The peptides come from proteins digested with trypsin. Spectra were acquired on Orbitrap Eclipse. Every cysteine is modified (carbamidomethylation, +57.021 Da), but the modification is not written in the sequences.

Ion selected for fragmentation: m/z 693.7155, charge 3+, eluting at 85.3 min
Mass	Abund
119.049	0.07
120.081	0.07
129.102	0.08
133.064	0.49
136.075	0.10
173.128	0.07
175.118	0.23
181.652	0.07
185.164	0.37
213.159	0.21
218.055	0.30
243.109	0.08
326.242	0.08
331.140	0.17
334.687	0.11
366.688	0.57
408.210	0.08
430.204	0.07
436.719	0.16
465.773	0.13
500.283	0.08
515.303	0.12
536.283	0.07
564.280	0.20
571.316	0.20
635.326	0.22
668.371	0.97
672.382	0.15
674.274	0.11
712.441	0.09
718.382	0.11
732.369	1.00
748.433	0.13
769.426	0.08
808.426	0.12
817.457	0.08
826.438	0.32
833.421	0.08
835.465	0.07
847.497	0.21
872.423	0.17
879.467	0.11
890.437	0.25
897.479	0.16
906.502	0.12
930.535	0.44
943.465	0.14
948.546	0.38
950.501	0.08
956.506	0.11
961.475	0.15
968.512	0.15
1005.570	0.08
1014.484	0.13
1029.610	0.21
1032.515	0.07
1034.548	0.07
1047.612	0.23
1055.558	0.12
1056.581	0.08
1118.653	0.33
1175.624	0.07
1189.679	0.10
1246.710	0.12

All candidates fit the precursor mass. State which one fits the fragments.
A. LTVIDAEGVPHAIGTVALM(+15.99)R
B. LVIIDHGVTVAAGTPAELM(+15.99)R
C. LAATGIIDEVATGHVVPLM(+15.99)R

Result: B, LVIIDHGVTVAAGTPAELM(+15.99)R. The counts of b and y ions that match are 2 for A, 17 for B and 1 for C.

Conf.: near certain, 99%
Peak assignments: 175.118 = y1; 564.280 = y4; 732.369 = y6; 366.688 = y6++; 833.421 = y7; 890.437 = y8; 961.475 = y9; 1032.515 = y10; 213.159 = b2; 326.242 = b3; 748.433 = b7; 847.497 = b8; 948.546 = b9; 1047.612 = b10; 1118.653 = b11; 1189.679 = b12; 1246.710 = b13; 500.283 = y4-CH4SO; 571.316 = y5-CH4SO; 668.371 = y6-CH4SO; 334.687 = y6-CH4SO++; 408.210 = y7-H2O++; 826.438 = y8-CH4SO; 872.423 = y8-H2O; 436.719 = y8-H2O++; 897.479 = y9-CH4SO; 943.465 = y9-H2O; 968.512 = y10-CH4SO; 930.535 = b9-H2O; 465.773 = b9-H2O++; 1029.610 = b10-H2O; 515.303 = b10-H2O++; 185.164 = a2; 672.382 = p-CH4SO+++